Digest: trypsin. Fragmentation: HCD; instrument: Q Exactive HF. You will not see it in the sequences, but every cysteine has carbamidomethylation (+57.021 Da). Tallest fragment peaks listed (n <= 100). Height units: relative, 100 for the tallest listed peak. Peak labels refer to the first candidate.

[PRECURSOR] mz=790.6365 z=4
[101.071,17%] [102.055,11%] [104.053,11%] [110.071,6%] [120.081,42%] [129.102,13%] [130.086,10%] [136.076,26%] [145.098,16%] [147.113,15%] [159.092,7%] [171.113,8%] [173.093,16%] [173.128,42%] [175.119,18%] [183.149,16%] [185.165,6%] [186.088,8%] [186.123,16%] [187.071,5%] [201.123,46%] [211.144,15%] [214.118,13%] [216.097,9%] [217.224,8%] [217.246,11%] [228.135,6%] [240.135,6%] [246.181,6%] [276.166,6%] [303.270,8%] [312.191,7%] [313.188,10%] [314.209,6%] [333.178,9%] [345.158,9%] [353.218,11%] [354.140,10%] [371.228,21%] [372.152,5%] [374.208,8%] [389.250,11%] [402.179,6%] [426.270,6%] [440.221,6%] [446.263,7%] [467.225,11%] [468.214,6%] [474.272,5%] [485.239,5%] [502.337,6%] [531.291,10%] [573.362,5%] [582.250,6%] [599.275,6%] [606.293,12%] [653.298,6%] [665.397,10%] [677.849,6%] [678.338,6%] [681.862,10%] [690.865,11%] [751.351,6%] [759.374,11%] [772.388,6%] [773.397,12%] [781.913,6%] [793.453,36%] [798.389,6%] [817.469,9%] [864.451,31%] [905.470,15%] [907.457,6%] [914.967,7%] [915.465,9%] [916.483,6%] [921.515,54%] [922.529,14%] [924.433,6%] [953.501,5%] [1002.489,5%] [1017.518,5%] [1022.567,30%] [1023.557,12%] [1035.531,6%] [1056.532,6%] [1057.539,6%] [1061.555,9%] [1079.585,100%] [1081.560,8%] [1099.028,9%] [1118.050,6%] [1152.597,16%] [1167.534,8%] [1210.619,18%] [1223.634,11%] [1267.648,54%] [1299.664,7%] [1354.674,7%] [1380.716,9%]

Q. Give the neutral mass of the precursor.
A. 3158.517 Da, obtained as 4 × (m/z − 1.00728).

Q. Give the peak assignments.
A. 173.13 [y3²⁺] | 120.08 [F immonium] | 864.45 [y15²⁺] | 136.08 [Y immonium] | 101.07 [Q immonium] | 1152.60 [y10] | 147.11 [y1] | 129.10 [y1-H2O] | 759.37 [y13²⁺] | 467.23 [b5-H2O] | 102.06 [a1] | 104.05 [M immonium] | 1223.63 [y11] | 130.09 [y1-NH3] | 354.14 [b4-H2O] | 915.47 [y16²⁺ isotope] | 374.21 [internal PLY] | 1081.56 [y9] | 1354.67 [y12] | 312.19 [internal TPL] | 914.97 [y16²⁺] | 246.18 [y2] | 468.21 [b5-NH3] | 678.34 [y18³⁺] | 677.85 [y12²⁺] | 798.39 [b8] | 110.07 [H immonium] | 599.28 [b6] | 582.25 [b6-NH3] | 653.30 [b7-NH3] | 402.18 [internal MAAQ] | 372.15 [b4] | 187.07 [b2] | 573.36 [y5] | 953.50 [y8] | 485.24 [b5]

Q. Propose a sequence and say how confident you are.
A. EGANINAQSQNGFTPLYMAAQENHIDVVK
Confidence in the match: 0.99
Also possible: n/a
Likely co-fragmented peptide: SIIGMGTGAGAYILTR (2+, m/z 790.93): 175.12 [y1] | 201.12 [b2] | 276.17 [y2] | 314.21 [b3] | 371.23 [b4] | 389.25 [y3] | 502.34 [y4] | 665.40 [y5] | 793.45 [y7] | 921.52 [y9] | 1022.57 [y10] | 1079.59 [y11] | 1210.62 [y12] | 1267.65 [y13]